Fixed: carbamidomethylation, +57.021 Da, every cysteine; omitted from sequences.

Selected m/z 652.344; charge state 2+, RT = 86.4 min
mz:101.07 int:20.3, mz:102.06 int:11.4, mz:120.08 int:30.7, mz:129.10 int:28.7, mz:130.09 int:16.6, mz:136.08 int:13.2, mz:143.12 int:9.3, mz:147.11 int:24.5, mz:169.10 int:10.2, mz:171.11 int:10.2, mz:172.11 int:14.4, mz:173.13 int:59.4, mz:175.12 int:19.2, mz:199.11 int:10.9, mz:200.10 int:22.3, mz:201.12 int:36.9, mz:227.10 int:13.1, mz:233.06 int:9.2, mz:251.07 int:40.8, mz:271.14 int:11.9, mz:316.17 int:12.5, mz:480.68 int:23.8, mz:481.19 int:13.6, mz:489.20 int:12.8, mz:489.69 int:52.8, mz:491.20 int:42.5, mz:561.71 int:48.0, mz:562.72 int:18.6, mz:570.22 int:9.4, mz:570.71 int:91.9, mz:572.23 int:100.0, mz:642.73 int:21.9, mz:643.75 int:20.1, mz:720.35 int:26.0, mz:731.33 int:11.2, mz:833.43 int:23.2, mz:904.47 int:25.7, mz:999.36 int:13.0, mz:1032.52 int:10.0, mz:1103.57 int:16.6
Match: TVAQALSELESR, 99%
PTMs: none
Monoisotopic mass: 1302.6779 Da
Explained intensity: 25%
Bonds covered: 5 of 11
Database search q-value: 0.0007
Protein match: Eukaryotic translation initiation factor 4B (D9Q98_006271, A0A9D4Z167)
What each peak is:
mz,ion
173.13,a2
201.12,b2
720.35,y6
904.47,y8
833.43,y7
101.07,imm(Q)
175.12,y1
1103.57,y10
271.14,internal-AQA
102.06,imm(E)

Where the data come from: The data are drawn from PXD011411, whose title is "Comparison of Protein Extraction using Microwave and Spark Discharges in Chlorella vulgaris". Sample organism: Chlorella vulgaris. The sample: material: whole cells; treatment: spark discharge; extract: pellet; time: directly processed. The enzyme used for digestion was trypsin. Instrument: Q Exactive (fragmentation by HCD).